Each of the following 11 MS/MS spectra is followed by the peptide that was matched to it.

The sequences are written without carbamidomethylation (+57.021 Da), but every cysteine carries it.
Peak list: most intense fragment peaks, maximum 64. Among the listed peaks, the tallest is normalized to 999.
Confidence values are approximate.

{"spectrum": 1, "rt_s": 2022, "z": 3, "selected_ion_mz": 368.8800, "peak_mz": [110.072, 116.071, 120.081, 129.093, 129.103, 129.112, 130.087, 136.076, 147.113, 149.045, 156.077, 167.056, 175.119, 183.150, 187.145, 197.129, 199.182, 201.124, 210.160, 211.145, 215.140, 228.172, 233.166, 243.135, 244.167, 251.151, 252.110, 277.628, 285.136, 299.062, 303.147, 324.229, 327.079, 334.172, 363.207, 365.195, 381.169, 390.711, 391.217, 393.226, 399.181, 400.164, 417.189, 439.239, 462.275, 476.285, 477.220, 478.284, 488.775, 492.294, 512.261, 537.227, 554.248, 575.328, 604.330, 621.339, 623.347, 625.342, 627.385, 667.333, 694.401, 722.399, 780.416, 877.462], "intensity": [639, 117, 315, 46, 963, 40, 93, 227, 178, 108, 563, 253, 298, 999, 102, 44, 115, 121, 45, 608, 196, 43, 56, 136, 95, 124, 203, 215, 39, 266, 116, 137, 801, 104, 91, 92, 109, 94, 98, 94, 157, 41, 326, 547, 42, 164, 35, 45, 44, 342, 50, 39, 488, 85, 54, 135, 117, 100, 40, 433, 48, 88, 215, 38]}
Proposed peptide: KVPLLHNFH
P(correct): 0.90
Annotated peaks: 110.072 -> imm. H, 120.081 -> imm. F, 156.077 -> y1+, 210.160 -> b2-H2O+, 211.145 -> b2-NH3+, 228.172 -> b2+, 277.628 -> y4++, 285.136 -> y2-H2O+, 303.147 -> y2+, 324.229 -> PLL internal, 334.172 -> y5++, 363.207 -> p-NH3+++, 365.195 -> LHN internal, 390.711 -> y6++, 399.181 -> y3-H2O+, 400.164 -> y3-NH3+, 417.189 -> y3+, 439.239 -> y7++, 488.775 -> y8++, 512.261 -> LHNF internal, 537.227 -> y4-NH3+, 554.248 -> y4+, 575.328 -> PLLHN internal, 667.333 -> y5+, 722.399 -> PLLHNF internal, 780.416 -> y6+, 877.462 -> y7+

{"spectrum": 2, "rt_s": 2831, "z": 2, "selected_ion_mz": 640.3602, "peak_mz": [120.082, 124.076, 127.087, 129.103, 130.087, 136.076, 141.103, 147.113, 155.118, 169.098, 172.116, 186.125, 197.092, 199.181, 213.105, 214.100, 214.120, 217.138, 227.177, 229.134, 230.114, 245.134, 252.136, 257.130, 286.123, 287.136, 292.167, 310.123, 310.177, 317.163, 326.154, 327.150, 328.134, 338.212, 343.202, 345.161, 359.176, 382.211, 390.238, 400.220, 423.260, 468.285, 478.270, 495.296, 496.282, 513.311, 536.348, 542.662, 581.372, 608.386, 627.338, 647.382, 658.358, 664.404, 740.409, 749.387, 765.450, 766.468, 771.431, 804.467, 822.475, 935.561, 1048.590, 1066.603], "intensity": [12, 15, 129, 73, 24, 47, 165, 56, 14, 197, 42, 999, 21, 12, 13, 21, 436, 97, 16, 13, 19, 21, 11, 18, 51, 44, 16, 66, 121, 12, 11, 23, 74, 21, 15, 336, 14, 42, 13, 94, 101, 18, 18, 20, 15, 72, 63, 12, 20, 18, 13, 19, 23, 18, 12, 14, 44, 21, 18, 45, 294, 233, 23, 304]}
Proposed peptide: NVMLGTQLLYK
P(correct): 0.99
Annotated peaks: 129.103 -> y1-H2O+, 130.087 -> y1-NH3+, 136.076 -> imm. Y, 147.113 -> y1+, 186.125 -> a2+, 197.092 -> b2-NH3+, 199.181 -> LL-CO internal, 214.120 -> b2+, 217.138 -> ML-CO internal, 227.177 -> LL internal, 230.114 -> TQ internal, 245.134 -> ML internal, 287.136 -> GTQ internal, 292.167 -> y2-H2O+, 310.177 -> y2+, 317.163 -> a3+, 327.150 -> b3-H2O+, 328.134 -> b3-NH3+, 343.202 -> TQL internal, 345.161 -> b3+, 390.238 -> LLY internal, 400.220 -> LGTQ internal, 423.260 -> y3+, 468.285 -> y8++, 536.348 -> y4+, 647.382 -> y5-NH3+, 664.404 -> y5+, 765.450 -> y6+, 804.467 -> y7-H2O+, 822.475 -> y7+, 935.561 -> y8+, 1048.590 -> y9-H2O+, 1066.603 -> y9+

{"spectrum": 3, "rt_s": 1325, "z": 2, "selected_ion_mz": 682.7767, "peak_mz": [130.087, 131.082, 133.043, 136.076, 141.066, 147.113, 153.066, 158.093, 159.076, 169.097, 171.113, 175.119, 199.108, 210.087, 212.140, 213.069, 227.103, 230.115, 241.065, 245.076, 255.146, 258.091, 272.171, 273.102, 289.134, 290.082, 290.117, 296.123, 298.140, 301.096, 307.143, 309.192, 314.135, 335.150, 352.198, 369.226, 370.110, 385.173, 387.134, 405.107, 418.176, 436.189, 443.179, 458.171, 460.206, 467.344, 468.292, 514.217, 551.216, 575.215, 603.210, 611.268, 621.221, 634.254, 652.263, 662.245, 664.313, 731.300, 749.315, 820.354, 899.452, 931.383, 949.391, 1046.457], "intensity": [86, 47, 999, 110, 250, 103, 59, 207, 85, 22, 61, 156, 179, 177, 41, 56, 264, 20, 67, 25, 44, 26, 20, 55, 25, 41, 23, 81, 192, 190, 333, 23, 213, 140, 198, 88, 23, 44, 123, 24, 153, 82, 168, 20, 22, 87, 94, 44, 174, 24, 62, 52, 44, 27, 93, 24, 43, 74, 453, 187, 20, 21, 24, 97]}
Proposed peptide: GTCPEAPTDECK
P(correct): 0.99
Annotated peaks: 130.087 -> y1-NH3+, 131.082 -> a2+, 133.043 -> imm. C(cam), 141.066 -> b2-H2O+, 147.113 -> y1+, 159.076 -> b2+, 289.134 -> y2-H2O+, 290.117 -> y2-NH3+, 296.123 -> PTD-H2O internal, 298.140 -> PEA internal, 301.096 -> b3-H2O+, 307.143 -> y2+, 314.135 -> PTD internal, 385.173 -> APTD internal, 387.134 -> CPE internal, 405.107 -> DEC internal, 418.176 -> y3-H2O+, 436.189 -> y3+, 443.179 -> PTDE internal, 458.171 -> CPEA internal, 551.216 -> y4+, 603.210 -> PTDEC internal, 611.268 -> PEAPTD internal, 634.254 -> y5-H2O+, 652.263 -> y5+, 731.300 -> y6-H2O+, 749.315 -> y6+, 820.354 -> y7+, 931.383 -> y8-H2O+, 949.391 -> y8+, 1046.457 -> y9+

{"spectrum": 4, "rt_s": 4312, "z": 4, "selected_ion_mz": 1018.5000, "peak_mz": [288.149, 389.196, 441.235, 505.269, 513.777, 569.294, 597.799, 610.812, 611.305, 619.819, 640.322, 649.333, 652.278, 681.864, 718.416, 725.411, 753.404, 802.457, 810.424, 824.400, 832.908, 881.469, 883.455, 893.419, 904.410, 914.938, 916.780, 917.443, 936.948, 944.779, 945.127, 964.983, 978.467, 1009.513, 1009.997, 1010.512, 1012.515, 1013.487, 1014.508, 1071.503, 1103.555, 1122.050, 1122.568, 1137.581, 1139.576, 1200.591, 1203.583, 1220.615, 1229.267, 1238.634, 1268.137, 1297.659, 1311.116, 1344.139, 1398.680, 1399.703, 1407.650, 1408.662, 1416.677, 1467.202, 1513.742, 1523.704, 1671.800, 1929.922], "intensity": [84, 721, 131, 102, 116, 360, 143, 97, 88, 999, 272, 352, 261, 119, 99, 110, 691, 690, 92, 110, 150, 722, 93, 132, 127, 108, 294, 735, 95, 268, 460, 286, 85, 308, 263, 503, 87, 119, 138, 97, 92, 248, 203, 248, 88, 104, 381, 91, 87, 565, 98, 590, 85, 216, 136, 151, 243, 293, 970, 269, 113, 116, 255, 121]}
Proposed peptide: RMTPPGIQQQTPDDVYSQVGTVSADTPPPHHGLQTSVQ as its M+1 isotope
P(correct): 0.90
Annotated peaks: 288.149 -> b2+, 389.196 -> b3+, 441.235 -> b8++, 505.269 -> b9++, 569.294 -> b10++, 610.812 -> b11-H2O++, 611.305 -> b11-NH3++, 619.819 -> b11++, 640.322 -> b6+, 649.333 -> y12++, 725.411 -> a7+, 753.404 -> b7+, 824.400 -> b15-NH3++, 832.908 -> b15++, 881.469 -> b8+, 944.779 -> y27+++, 964.983 -> y19++, 978.467 -> y28+++, 1009.513 -> b9+, 1010.512 -> b9+ M+1, 1014.508 -> y20++, 1071.503 -> b19++, 1103.555 -> y10+, 1122.050 -> y22++, 1137.581 -> b10+, 1200.591 -> y11+, 1203.583 -> y23++, 1220.615 -> b11-H2O+, 1238.634 -> b11+, 1297.659 -> y12+, 1407.650 -> y27-H2O++, 1416.677 -> y27++, 1467.202 -> y28++, 1513.742 -> y14+, 1671.800 -> y16+

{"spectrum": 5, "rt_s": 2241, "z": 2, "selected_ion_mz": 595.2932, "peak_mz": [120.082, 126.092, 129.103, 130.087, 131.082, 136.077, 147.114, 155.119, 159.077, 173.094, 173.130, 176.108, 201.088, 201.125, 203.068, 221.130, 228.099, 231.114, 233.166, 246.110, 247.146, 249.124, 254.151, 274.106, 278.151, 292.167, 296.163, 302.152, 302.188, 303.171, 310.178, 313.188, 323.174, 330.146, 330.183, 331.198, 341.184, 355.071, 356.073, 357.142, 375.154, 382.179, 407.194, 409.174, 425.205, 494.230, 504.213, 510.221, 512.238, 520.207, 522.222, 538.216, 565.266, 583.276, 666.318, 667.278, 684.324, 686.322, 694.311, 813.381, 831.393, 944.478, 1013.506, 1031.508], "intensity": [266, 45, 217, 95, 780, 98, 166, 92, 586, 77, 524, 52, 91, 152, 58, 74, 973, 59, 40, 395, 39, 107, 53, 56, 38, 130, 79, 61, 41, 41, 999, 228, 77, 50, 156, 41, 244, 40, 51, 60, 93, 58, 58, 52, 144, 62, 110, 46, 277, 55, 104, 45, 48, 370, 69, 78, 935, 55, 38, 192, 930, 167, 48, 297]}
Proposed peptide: SASLFTASDYK
P(correct): 0.99
Annotated peaks: 120.082 -> imm. F, 129.103 -> y1-H2O+, 130.087 -> y1-NH3+, 131.082 -> a2+, 136.077 -> imm. Y, 147.114 -> y1+, 159.077 -> b2+, 173.094 -> TA internal, 173.130 -> SL-CO internal, 201.125 -> SL internal, 203.068 -> SD internal, 221.130 -> FT-CO internal, 228.099 -> b3-H2O+, 231.114 -> FT-H2O internal, 246.110 -> b3+, 249.124 -> FT internal, 274.106 -> ASD internal, 292.167 -> y2-H2O+, 310.178 -> y2+, 341.184 -> b4-H2O+, 375.154 -> TASD internal, 407.194 -> y3-H2O+, 425.205 -> y3+, 494.230 -> y4-H2O+, 512.238 -> y4+, 565.266 -> y5-H2O+, 583.276 -> y5+, 666.318 -> y6-H2O+, 684.324 -> y6+, 813.381 -> y7-H2O+, 831.393 -> y7+, 944.478 -> y8+, 1013.506 -> y9-H2O+, 1031.508 -> y9+

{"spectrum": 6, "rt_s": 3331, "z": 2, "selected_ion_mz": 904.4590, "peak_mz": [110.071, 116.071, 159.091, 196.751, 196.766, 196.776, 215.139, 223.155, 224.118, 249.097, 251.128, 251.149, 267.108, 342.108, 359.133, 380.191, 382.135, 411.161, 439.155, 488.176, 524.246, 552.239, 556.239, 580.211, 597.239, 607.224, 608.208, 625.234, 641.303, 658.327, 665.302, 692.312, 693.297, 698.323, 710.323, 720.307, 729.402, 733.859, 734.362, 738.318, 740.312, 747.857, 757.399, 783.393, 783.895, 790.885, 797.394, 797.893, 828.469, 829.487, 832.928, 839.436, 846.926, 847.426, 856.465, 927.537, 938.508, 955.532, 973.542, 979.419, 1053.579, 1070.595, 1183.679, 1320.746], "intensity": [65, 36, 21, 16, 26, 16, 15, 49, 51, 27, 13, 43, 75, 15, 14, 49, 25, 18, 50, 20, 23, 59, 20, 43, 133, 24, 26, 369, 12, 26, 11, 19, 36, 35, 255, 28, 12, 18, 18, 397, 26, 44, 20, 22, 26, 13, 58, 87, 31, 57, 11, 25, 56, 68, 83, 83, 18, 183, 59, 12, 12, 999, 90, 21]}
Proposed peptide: WGDEHIPGSPYRVVVP
P(correct): 0.99
Annotated peaks: 110.071 -> imm. H, 116.071 -> y1+, 159.091 -> imm. W, 215.139 -> y2+, 223.155 -> HI-CO internal, 249.097 -> EH-H2O internal, 251.149 -> HI internal, 267.108 -> EH internal, 359.133 -> b3+, 380.191 -> EHI internal, 382.135 -> DEH internal, 439.155 -> GDEH internal, 488.176 -> b4+, 597.239 -> a5+, 607.224 -> b5-H2O+, 625.234 -> b5+, 658.327 -> PGSPYR internal, 698.323 -> b12++, 710.323 -> a6+, 720.307 -> b6-H2O+, 738.318 -> b6+, 747.857 -> b13++, 797.394 -> b14++, 797.893 -> b14++ M+1, 829.487 -> y7+, 846.926 -> b15++, 847.426 -> b15++ M+1, 955.532 -> y9-H2O+, 973.542 -> y9+, 979.419 -> b9+, 1070.595 -> y10+, 1183.679 -> y11+, 1320.746 -> y12+

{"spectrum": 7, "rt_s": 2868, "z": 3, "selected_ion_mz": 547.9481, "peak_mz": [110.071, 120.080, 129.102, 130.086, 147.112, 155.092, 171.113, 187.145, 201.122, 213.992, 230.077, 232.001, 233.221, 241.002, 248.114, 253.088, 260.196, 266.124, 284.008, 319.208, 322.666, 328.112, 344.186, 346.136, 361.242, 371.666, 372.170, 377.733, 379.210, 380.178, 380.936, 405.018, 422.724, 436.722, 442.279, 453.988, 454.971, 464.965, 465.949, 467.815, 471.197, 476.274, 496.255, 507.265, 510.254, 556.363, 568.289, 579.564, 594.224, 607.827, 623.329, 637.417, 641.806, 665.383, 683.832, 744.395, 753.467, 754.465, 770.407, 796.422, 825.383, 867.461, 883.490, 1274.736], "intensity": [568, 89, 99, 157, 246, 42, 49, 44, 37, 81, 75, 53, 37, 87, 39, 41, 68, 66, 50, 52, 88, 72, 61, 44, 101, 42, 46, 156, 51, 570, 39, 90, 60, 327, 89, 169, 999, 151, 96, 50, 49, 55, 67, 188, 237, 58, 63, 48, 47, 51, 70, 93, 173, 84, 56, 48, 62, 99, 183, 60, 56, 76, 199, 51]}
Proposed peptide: HQLQHDLFFDTLK
P(correct): 0.99
Annotated peaks: 110.071 -> imm. H, 120.080 -> imm. F, 129.102 -> y1-H2O+, 130.086 -> y1-NH3+, 147.112 -> y1+, 248.114 -> b2-H2O+, 260.196 -> y2+, 266.124 -> b2+, 322.666 -> b5++, 361.242 -> y3+, 371.666 -> b6-NH3++, 379.210 -> b3+, 380.178 -> b6++, 436.722 -> b7++, 476.274 -> y4+, 507.265 -> b4+, 510.254 -> b8++, 568.289 -> y9++, 623.329 -> y5+, 770.407 -> y6+, 883.490 -> y7+

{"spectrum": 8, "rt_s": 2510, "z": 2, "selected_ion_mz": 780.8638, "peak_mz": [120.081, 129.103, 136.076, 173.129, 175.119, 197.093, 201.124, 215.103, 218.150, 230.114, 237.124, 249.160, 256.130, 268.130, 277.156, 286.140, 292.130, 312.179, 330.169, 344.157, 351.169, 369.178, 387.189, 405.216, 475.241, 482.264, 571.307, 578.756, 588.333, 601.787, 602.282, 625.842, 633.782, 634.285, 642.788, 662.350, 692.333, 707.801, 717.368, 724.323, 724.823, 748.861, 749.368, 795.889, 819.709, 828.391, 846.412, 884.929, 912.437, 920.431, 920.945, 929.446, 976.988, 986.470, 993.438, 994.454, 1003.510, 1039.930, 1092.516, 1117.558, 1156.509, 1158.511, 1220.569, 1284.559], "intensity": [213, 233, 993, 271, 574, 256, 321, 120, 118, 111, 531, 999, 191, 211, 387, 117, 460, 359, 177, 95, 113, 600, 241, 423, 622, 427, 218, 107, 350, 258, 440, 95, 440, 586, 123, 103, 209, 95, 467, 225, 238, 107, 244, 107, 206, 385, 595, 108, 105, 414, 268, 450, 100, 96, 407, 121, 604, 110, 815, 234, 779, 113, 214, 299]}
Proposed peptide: IYQYM(+15.99)EEIYHR
P(correct): 0.99
Annotated peaks: 136.076 -> imm. Y, 175.119 -> y1+, 249.160 -> a2+, 277.156 -> b2+, 292.130 -> YQ internal, 312.179 -> y2+, 405.216 -> b3+, 475.241 -> y3+, 571.307 -> y4-NH3+, 578.756 -> y8++, 588.333 -> y4+, 633.782 -> y9-H2O++, 634.285 -> y9-H2O++ M+1, 642.788 -> y9++, 717.368 -> y5+, 724.323 -> y10++, 724.823 -> y10++ M+1, 748.861 -> p-CH4SO++, 828.391 -> y6-H2O+, 846.412 -> y6+, 929.446 -> y7-CH4SO+, 993.438 -> y7+, 1092.516 -> y8-CH4SO+, 1156.509 -> y8+, 1220.569 -> y9-CH4SO+, 1284.559 -> y9+

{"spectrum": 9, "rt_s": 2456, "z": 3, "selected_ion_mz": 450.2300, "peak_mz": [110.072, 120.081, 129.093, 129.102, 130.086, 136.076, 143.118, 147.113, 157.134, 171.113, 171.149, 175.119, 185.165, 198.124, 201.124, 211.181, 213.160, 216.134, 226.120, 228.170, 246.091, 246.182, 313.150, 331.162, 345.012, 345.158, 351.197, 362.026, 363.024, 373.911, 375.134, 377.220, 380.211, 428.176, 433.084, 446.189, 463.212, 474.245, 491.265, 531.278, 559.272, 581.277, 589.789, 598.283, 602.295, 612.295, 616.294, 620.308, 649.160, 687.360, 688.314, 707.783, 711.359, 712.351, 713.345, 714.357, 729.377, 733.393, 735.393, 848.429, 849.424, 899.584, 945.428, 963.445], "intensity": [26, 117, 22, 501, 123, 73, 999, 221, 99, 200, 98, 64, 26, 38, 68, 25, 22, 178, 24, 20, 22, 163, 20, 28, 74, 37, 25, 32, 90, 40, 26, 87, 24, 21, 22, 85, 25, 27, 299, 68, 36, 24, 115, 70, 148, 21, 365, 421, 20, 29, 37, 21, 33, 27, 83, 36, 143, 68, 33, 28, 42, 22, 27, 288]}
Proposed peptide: GLSKDDIENMVK
P(correct): 0.99
Annotated peaks: 129.102 -> y1-H2O+, 130.086 -> y1-NH3+, 143.118 -> a2+, 147.113 -> y1+, 171.113 -> b2+, 198.124 -> SK-H2O internal, 201.124 -> LS internal, 216.134 -> SK internal, 228.170 -> y2-H2O+, 246.091 -> NM internal, 246.182 -> y2+, 313.150 -> SKD-H2O internal, 331.162 -> SKD internal, 345.158 -> NMV internal, 375.134 -> ENM internal, 377.220 -> y3+, 446.189 -> SKDD internal, 491.265 -> y4+, 581.277 -> y10-NH3++, 589.789 -> y10++, 598.283 -> b6-H2O+, 602.295 -> y5-H2O+, 616.294 -> b6+, 620.308 -> y5+, 712.351 -> b7-NH3+, 729.377 -> b7+, 733.393 -> y6+, 945.428 -> y8-H2O+, 963.445 -> y8+

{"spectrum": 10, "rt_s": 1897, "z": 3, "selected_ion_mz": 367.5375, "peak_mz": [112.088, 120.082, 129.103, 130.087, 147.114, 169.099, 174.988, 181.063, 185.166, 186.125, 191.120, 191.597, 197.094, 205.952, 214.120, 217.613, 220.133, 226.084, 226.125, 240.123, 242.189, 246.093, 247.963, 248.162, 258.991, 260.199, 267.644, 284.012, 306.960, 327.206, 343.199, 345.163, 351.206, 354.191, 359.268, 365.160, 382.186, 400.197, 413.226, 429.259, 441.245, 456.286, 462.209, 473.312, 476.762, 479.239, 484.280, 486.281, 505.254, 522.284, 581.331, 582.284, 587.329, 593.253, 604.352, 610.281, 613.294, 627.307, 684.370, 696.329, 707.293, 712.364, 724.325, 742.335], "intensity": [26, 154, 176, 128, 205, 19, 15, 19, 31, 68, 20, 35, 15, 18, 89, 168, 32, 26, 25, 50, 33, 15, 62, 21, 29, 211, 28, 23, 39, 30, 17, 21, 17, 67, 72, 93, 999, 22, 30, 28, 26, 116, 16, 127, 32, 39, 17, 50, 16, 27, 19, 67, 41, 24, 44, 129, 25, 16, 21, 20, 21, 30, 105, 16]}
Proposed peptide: ENRPMNVLK
P(correct): 0.99
Annotated peaks: 112.088 -> imm. R-NH3, 129.103 -> y1-H2O+, 130.087 -> y1-NH3+, 147.114 -> y1+, 186.125 -> NV-CO internal, 191.597 -> b3-H2O++, 214.120 -> NV internal, 226.084 -> b2-H2O+, 240.123 -> b4-H2O++, 242.189 -> y2-H2O+, 246.093 -> MN internal, 260.199 -> y2+, 327.206 -> NVL internal, 345.163 -> MNV internal, 351.206 -> y6++, 359.268 -> y3+, 382.186 -> b3-H2O+, 400.197 -> b3+, 429.259 -> y7++, 456.286 -> y4-NH3+, 473.312 -> y4+, 479.239 -> b4-H2O+, 486.281 -> y8++, 587.329 -> y5-NH3+, 604.352 -> y5+, 610.281 -> b5-H2O+, 724.325 -> b6-H2O+, 742.335 -> b6+

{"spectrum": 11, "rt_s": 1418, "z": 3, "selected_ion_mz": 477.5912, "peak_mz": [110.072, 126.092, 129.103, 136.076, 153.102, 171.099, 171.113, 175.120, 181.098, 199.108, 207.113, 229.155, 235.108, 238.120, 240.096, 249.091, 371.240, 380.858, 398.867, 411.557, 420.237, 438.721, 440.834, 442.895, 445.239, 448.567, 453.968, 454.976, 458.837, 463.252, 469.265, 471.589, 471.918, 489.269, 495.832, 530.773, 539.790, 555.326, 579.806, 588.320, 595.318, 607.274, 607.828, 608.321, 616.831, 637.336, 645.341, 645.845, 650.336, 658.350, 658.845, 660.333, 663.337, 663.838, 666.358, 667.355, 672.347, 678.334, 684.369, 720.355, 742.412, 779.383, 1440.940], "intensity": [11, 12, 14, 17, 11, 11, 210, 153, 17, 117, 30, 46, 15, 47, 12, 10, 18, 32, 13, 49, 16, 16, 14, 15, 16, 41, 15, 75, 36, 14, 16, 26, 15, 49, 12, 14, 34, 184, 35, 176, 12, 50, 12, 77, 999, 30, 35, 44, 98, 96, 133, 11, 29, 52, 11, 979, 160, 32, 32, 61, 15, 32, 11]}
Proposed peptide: PTGPTHREPSPVR
P(correct): 0.99
Annotated peaks: 110.072 -> imm. H, 171.113 -> a2+, 175.120 -> y1+, 181.098 -> b2-H2O+, 199.108 -> b2+, 238.120 -> b3-H2O+, 371.240 -> y3+, 411.557 -> y11+++, 438.721 -> b8++, 445.239 -> y12+++, 471.589 -> p-H2O+++, 471.918 -> p-NH3+++, 489.269 -> y8++, 539.790 -> y9++, 555.326 -> y5+, 579.806 -> y10-NH3++, 588.320 -> y10++, 607.828 -> y11-H2O++, 608.321 -> y11-NH3++, 616.831 -> y11++, 658.350 -> y12-H2O++, 658.845 -> y12-NH3++, 666.358 -> y6-H2O+, 667.355 -> y12++, 684.369 -> y6+

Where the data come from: Source organism: Homo sapiens. The fragmentation method was HCD.